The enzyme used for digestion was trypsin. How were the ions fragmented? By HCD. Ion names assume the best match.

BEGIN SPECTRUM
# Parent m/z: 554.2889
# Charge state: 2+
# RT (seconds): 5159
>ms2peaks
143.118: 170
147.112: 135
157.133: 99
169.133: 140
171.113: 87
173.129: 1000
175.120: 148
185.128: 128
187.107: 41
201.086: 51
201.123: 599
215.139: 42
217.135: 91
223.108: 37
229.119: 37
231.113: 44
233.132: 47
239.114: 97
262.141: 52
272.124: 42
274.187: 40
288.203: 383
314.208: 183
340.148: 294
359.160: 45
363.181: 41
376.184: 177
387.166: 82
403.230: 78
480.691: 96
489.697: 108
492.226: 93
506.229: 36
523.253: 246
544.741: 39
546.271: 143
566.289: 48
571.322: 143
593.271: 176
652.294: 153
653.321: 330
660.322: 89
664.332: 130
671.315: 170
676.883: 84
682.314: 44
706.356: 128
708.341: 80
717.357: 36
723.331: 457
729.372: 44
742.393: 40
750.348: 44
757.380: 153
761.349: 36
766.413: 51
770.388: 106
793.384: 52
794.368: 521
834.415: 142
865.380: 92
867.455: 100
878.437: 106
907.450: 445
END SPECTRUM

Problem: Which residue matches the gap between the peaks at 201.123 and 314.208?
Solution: Delta = 113.085; match: leucine or isoleucine (L/I) (residue mass 113.084).

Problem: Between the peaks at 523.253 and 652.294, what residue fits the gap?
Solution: Measured gap 129.041 versus residue mass 129.043: a match to glutamate (E).

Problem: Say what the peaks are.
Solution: y1 (147.112) | int(LA-CO) (157.133) | a2 (173.129) | int(LA) (185.128) | int(AE) (201.086) | b2 (201.123) | y2 (262.141) | int(AAE) (272.124) | b3 (314.208) | y3-NH3 (359.160) | y3 (376.184) | y4-NH3 (506.229) | y4 (523.253) | y5 (652.294) | y6 (723.331) | y7 (794.368) | y8 (907.450)

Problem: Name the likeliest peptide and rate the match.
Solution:
1. SILAAEFNDK [99%]

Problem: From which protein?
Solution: Uncharacterized protein (B9G79_11535, A0A1Z3N9L0, Bdellovibrio bacteriovorus), residues 402 to 411.

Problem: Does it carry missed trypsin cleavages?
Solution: None present.